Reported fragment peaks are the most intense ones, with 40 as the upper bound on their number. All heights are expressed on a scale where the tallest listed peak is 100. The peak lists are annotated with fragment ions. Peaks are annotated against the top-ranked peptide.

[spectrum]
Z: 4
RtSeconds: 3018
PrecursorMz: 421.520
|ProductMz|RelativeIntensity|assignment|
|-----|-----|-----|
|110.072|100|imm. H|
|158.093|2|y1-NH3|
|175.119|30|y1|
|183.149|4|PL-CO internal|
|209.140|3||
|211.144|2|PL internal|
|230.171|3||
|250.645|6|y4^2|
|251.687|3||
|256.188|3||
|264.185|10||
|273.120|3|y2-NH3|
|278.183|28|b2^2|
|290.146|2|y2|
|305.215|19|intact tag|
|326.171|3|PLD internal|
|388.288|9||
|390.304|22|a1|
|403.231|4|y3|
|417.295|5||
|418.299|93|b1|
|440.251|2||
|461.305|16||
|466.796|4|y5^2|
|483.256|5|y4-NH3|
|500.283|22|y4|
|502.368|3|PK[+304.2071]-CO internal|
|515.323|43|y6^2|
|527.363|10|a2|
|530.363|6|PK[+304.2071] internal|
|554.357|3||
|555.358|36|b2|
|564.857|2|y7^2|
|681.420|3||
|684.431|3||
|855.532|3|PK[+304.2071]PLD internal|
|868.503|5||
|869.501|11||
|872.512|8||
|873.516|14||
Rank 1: [+304.2071]-IHVPK[+304.2071]PLDR
Chance of being right: 0.99
PTMs: a TMTpro tag on the N-terminus and a TMTpro tag on K5 | Calculated mass: 1682.0489 Da | Cleavages seen: 8 of 8 | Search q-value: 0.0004 | Order not shown by the fragments: none

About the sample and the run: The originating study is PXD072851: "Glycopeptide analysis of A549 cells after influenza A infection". For digestion, trypsin was used. Acquired with HCD fragmentation.